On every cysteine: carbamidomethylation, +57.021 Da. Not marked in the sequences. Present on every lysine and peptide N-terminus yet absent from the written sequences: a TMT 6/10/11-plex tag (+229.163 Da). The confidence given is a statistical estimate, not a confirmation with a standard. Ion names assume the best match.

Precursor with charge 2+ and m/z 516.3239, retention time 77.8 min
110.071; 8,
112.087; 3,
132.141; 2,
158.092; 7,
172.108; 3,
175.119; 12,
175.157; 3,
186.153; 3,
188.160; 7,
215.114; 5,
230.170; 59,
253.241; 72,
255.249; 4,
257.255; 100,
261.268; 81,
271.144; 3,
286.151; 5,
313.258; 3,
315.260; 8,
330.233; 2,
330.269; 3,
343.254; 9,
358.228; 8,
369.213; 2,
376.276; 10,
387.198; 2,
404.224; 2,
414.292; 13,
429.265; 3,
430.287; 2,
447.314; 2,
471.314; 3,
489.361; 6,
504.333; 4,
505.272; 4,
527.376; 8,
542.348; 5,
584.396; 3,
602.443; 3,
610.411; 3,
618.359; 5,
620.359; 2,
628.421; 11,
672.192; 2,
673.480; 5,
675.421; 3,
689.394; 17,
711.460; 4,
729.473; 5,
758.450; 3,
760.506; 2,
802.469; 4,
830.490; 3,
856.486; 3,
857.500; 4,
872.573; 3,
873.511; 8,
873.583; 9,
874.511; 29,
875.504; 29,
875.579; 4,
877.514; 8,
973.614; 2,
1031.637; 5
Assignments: 112.087 R-NH3 immonium | 158.092 y1-NH3 | 175.119 y1 | 215.114 y2-NH3 | 230.170 tag ion | 286.151 y3-NH3 | 315.260 a1 | 343.254 b1 | 387.198 y4-NH3 | 404.224 y4 | 414.292 b2 | 505.272 y5 | 527.376 b3 | 610.411 b4-H2O | 618.359 y6 | 628.421 b4 | 689.394 y7 | 711.460 b5-H2O | 729.473 b5 | 1031.637 precursor
Putative IDs:
* IAITTAGR (secure)
Formula: C42[13C]4H83N12[15N]O13
Mass error: -0.5 ppm
Share of listed intensity explained: 29%
Cleavages seen: 6 of 7
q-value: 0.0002
Source protein: WWE domain-containing protein (MGAL_10B077728, A0A8B6DV78)
Taxon: Mytilus galloprovincialis

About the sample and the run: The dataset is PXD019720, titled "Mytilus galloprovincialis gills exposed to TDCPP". The sample was sourced from Mytilus galloprovincialis. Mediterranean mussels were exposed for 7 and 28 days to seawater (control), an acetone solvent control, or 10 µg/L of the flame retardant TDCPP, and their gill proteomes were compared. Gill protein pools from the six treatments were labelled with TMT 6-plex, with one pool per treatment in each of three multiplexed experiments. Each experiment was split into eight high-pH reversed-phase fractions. Sample conditions: run type: fraction series; material: gills; mixed conditions: control, solvent control (acetone) and TDCPP 10 µg/L at 7 and 28 days; extract: high pH reversed-phase peptide fraction; fraction: fraction 7. The peptides result from digestion with trypsin. The instrument used was LTQ Orbitrap Elite.